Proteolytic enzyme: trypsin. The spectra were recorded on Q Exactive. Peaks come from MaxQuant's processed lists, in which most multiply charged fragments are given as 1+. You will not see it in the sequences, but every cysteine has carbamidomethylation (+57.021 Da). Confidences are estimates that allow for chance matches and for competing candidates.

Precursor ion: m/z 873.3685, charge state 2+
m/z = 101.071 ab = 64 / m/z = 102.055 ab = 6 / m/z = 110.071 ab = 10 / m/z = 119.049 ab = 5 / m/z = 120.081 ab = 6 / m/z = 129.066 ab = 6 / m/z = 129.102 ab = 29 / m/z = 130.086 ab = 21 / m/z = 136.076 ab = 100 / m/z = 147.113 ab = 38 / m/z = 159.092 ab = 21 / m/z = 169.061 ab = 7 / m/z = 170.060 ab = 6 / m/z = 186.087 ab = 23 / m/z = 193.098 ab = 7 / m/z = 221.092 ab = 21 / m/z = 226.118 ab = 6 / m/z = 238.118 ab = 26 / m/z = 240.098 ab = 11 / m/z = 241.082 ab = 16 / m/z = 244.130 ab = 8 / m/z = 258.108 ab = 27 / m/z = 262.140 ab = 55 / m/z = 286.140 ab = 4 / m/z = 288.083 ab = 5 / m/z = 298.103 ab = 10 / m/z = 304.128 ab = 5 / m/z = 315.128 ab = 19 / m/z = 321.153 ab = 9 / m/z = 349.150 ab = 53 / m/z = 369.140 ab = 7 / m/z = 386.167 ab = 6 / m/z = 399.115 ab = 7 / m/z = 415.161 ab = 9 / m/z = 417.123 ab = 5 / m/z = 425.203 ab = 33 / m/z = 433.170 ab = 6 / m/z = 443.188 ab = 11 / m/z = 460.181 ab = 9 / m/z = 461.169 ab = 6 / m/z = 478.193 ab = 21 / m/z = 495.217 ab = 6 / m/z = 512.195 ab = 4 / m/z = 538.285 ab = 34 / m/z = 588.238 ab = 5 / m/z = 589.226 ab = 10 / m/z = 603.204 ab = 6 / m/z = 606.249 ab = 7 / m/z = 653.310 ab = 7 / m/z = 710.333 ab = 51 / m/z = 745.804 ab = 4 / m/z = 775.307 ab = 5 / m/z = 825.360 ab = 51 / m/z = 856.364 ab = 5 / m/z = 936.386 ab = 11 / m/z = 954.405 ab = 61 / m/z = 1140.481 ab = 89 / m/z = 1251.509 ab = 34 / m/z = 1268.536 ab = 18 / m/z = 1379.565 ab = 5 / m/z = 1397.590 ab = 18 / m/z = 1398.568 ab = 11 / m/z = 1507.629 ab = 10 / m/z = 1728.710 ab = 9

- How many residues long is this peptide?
  Its length is 14 residues.

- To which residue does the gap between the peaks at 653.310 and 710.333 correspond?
  That is a gap of 57.023, so it matches glycine (G) (residue mass 57.021).

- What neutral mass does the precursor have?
  That works out to 1744.722 Da: (m/z − 1.00728) × 2.

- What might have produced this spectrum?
  YGQEQWEDGDLYDK
Estimated probability: 0.99

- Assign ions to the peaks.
  imm. Q = 101.071, imm. E = 102.055, y1-H2O = 129.102, y1-NH3 = 130.086, imm. Y = 136.076, y1 = 147.113, imm. W = 159.092, int GQ = 186.087, a2 = 193.098, b2 = 221.092, int QE-H2O = 240.098, y2-H2O = 244.130, int QE = 258.108, y2 = 262.140, int GDL = 286.140, int DGD = 288.083, int GQE = 315.128, a3 = 321.153, b3 = 349.150, int QEQ = 386.167, int EDGD = 417.123, y3 = 425.203, int GQEQ = 443.188, b4-H2O = 460.181, b4-NH3 = 461.169, b4 = 478.193, y4 = 538.285, b5-H2O = 588.238, b5-NH3 = 589.226, b5 = 606.249, y5 = 653.310, y6 = 710.333, b6-NH3 = 775.307, y7 = 825.360, y8-H2O = 936.386, y8 = 954.405, y9 = 1140.481, y10-NH3 = 1251.509, y10 = 1268.536, y11-H2O = 1379.565, y11 = 1397.590, y12-H2O = 1507.629